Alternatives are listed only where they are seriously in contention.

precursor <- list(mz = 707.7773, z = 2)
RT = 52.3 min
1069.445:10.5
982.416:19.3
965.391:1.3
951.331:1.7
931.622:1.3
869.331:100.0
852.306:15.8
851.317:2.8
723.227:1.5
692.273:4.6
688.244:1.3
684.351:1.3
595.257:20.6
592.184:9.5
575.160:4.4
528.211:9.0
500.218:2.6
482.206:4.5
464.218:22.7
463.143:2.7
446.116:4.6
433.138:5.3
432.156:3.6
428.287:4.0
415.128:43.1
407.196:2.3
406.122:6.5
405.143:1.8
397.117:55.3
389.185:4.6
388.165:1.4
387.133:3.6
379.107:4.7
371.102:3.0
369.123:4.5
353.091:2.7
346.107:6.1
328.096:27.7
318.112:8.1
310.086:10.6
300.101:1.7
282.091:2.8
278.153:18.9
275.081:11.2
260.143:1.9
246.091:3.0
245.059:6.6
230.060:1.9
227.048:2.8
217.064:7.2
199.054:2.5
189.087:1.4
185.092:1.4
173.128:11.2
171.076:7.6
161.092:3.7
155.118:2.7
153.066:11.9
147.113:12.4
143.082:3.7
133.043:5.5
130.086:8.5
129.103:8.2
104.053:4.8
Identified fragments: 104.05 is immonium M, 129.10 is y1-H2O, 130.09 is y1-NH3, 133.04 is immonium C(cam), 147.11 is y1, 161.09 is internal TS-CO, 171.08 is internal TS-H2O, 189.09 is internal TS, 217.06 is a2, 227.05 is b2-H2O, 245.06 is b2, 246.09 is internal NM, 260.14 is y2-H2O, 275.08 is internal C[Carbamidomethyl]N, 278.15 is y2, 318.11 is a3, 328.10 is b3-H2O, 346.11 is b3, 388.17 is internal IC[Carbamidomethyl]N, 389.19 is y3-H2O, 405.14 is a4, 406.12 is internal C[Carbamidomethyl]NM, 407.20 is y3, 415.13 is b4-H2O, 432.16 is internal NMGE, 433.14 is b4, 463.14 is internal C[Carbamidomethyl]NMG, 464.22 is y4, 528.21 is b5-H2O, 595.26 is y5, 688.24 is b6-H2O, 692.27 is y6-NH3, 851.32 is y7-H2O, 852.31 is y7-NH3, 869.33 is y7, 951.33 is b8, 965.39 is y8-NH3, 982.42 is y8, 1069.45 is y9
Sequence: C[Pyro-carbamidomethyl]TTSIC[Carbamidomethyl]NMGEMK (confidence 0.75)
Neutral mass: 1413.540 Da

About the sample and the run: The sample was prepared from Schistosoma mansoni. The sample: material: esophageal fragment; time: adult, 45 days after mouse infection. The digestion used trypsin.